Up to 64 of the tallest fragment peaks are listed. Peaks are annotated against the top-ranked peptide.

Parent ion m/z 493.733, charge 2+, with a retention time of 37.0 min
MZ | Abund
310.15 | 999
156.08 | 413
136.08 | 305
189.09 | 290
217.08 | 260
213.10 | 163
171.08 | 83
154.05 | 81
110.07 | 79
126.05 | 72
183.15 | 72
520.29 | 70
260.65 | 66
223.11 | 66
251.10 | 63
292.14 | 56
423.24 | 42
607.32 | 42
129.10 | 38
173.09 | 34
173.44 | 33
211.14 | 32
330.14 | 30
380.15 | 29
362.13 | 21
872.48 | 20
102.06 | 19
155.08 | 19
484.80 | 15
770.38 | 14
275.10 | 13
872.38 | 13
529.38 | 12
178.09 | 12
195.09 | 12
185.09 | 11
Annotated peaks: 156.08 y_1 +H, 213.10 y_2 +G, 310.15 y_3 +P, 423.24 y_4 +I, 520.29 y_5 +P, 260.65 y_5 2+, 607.32 y_6 +S, 770.38 y_7 +Y, 217.08 b_2 +SE, 380.15 b_3 +Y, 195.09 y_2-H2O, 292.14 y_3-H2O, 362.13 b_3-H2O, 189.09 a_2, 155.08 int PG, 183.15 int PI-CO, 185.09 int SP, 211.14 int PI, 223.11 int YS-CO, 251.10 int YS, 102.06 E immonium, 110.07 H immonium, 136.08 Y immonium
Best match: SEYSPIPGH, 99%
PTMs: none | Chemical formula: C44H63N11O15 | Intensity explained: 87% | Bonds covered: 7 of 8 | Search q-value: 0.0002 | From protein: Mucin-16 (MUC16, Q8WXI7) | Taxon: Homo sapiens

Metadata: The origin of the sample is Homo sapiens. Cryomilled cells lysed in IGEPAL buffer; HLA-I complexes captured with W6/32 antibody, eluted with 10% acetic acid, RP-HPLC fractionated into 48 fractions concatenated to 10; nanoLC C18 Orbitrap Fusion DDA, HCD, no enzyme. The peptides were not produced by a protease digestion step. These spectra were measured on Orbitrap Fusion.